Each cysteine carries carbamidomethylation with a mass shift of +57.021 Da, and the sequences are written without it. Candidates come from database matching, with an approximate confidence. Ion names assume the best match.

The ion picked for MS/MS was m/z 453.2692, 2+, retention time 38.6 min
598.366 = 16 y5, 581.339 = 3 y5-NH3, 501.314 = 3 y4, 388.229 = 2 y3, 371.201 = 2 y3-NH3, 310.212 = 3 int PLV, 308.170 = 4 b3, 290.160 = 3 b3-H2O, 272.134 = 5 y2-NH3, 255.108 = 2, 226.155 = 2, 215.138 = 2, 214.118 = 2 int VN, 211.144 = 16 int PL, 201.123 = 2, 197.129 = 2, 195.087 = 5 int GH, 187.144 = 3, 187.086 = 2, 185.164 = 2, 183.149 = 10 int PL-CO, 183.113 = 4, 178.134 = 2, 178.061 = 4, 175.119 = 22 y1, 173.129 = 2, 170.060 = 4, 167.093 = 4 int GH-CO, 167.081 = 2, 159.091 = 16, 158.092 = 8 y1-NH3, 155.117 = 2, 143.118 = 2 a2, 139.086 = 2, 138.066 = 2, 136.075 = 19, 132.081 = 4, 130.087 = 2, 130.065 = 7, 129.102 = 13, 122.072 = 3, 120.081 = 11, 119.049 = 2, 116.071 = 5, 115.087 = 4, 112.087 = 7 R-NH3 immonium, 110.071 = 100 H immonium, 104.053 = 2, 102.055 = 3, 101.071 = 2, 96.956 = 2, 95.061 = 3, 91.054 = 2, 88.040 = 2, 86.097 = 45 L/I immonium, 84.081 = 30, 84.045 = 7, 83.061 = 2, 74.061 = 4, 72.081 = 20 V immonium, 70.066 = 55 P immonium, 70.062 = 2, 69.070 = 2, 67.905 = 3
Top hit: LGHPLVNR
Confidence: probable
Modified residues: none
Calculated mass: 904.5243 Da
Intensity explained: 63%
Bonds covered: 4 of 7

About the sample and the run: Enzyme: trypsin. Fragmentation was carried out by HCD.